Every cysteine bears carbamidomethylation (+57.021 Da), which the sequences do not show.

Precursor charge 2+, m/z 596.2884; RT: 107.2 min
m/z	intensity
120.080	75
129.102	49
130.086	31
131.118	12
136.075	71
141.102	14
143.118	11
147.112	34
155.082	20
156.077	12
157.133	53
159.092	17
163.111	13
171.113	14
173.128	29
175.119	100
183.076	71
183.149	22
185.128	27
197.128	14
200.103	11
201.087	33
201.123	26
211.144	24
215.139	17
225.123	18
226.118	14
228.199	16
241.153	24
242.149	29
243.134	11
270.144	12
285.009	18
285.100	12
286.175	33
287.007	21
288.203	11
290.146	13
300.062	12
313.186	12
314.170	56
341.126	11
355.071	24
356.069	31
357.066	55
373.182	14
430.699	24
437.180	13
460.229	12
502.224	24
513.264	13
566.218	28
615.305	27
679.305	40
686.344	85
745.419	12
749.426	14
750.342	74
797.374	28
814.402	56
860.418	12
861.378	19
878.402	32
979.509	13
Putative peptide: (+42.01)-SALQALEM(+15.99)DR
Estimated probability: 0.90
Close rivals: none
PTMs: acetylation on the N-terminus and oxidation on M8; Monoisotopic mass: 1190.5601 Da; Explained intensity: 43%; Bonds covered: 8 of 9; Source protein: Spliceosome associated factor 3, U4/U6 recycling protein (SART3, Q15020); Position in protein: 758-767; Stretches of unproven order: S1-A2
Matched peaks: y1+ 175.119, y2+ 290.146, y3+ 437.180, y4+ 566.218, y5+ 679.305, y6+ 750.342, y7+ 878.402, b2+ 201.087, b3+ 314.170, b5+ 513.264, y3-CH4SO+ 373.182, y4-CH4SO+ 502.224, y5-CH4SO+ 615.305, y6-CH4SO+ 686.344, y7-CH4SO+ 814.402, y7-NH3+ 861.378, y7-H2O++ 430.699, b2-H2O+ 183.076, a3+ 286.175, int ALQ 313.186

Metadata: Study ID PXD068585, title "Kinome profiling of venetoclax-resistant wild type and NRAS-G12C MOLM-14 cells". The sample is from Homo sapiens. Cell lysates (1 mg protein) enriched on multiplexed kinase inhibitor beads, eluted, reduced/alkylated, trypsin digested, C18 desalted; 120-min C18 nanoLC gradient, Orbitrap DDA (HCD, 20 dependent scans). Sample conditions: strain: MOLM-14; material: cells; genotype: NRAS G12C; extract: multiplexed kinase inhibitor bead enrichment. Digestion: trypsin. Mass spectrometer: Q Exactive HF. Fragmentation method: HCD.